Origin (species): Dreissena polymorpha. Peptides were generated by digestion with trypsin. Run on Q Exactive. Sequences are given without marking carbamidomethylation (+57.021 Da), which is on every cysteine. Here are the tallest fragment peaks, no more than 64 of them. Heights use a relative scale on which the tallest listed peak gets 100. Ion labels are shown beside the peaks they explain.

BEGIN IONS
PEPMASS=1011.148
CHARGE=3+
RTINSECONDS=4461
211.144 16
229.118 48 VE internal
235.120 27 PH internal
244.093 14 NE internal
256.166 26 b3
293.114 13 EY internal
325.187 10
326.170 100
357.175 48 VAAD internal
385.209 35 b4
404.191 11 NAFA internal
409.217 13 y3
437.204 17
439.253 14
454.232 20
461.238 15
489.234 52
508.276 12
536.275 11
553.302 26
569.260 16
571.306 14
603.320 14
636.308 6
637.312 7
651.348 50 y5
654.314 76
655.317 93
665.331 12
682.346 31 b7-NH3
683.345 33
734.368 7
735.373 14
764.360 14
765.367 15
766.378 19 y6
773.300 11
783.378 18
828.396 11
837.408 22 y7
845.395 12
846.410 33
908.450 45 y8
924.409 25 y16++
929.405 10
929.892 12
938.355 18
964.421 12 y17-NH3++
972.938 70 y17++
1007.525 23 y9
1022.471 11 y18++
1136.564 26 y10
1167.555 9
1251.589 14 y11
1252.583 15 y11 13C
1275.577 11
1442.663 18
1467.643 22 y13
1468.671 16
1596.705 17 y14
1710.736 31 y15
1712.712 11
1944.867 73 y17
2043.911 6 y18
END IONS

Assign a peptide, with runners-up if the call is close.
GVVEVTNAFAVPHNESEDEVAADLEYAR - firm, 99%

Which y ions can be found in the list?
y3, y5, y6, y7, y8, y9, y10, y11, y13, y14, y15, y16, y17 and y18.

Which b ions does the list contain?
b3 and b4.